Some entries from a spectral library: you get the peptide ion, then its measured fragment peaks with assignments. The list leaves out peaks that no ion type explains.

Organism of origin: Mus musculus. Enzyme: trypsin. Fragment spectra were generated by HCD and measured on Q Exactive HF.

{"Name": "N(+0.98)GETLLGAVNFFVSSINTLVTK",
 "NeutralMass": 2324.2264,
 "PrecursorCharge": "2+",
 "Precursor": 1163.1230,
 "mz_values": [498.213, 962.537, 516.230, 1696.905, 1208.690, 1470.786, 385.135, 1469.792, 1061.615, 757.374, 629.314, 1568.873, 1356.758, 1355.748, 675.401, 248.160, 488.235, 347.227, 611.304, 215.139, 875.525, 739.367, 944.536, 856.432, 601.315, 129.103],
 "intensity_values": [100, 74, 65, 63, 62, 53, 53, 50, 50, 47, 44, 40, 39, 39, 38, 34, 33, 31, 27, 25, 25, 24, 24, 22, 21, 17],
 "label": ["b5-H2O", "y9", "b5", "y16", "y11", "y13 isotope", "b4-H2O", "y13", "y10", "b8", "b6", "y14", "y12 isotope", "y12", "y6", "y2", "a5", "y3", "b6-H2O", "internal TL", "y8", "b8-H2O", "y9-H2O", "b9", "a6", "y1-H2O"]}
How sure: confident, 99%

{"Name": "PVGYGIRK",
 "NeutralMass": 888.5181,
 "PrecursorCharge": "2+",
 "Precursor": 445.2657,
 "mz_values": [693.404, 169.134, 792.473, 197.128, 147.113, 136.076, 129.102, 473.319, 130.086, 636.380, 676.376, 254.150, 347.208, 396.741, 112.087, 775.446, 286.188],
 "intensity_values": [100, 88, 35, 20, 14, 13, 11, 8, 7, 6, 6, 5, 4, 3, 3, 2, 2],
 "label": ["y6", "a2", "y7", "b2", "y1", "immonium Y", "y1-H2O", "y4", "y1-NH3", "y5", "y6-NH3", "b3", "y6^2+", "y7^2+", "immonium R-NH3", "y7-NH3", "y2-NH3"]}
How sure: confident, 98%